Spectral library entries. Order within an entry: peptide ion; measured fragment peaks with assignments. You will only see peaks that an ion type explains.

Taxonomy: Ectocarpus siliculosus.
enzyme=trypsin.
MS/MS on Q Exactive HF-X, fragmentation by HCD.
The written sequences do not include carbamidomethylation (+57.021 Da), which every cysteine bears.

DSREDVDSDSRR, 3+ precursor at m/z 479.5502
102.055(0.07) "E immonium"
112.087(0.06) "R-NH3 immonium"
175.072(0.05) "a2"
175.119(0.21) "y1"
209.630(1.00) "y3 2+"
310.659(0.69) "y5 2+"
401.229(0.05) "y3-NH3"
417.708(0.19) "y7 2+"
441.208(0.68) "y11 3+"
473.547(0.10) "precursor-H2O 3+"
488.209(0.06) "b4"
539.741(0.07) "y9 2+"
702.304(0.11) "b6"
817.333(0.22) "b7"
904.371(0.06) "b8"
1019.390(0.13) "b9"
Conf.: secure, 99%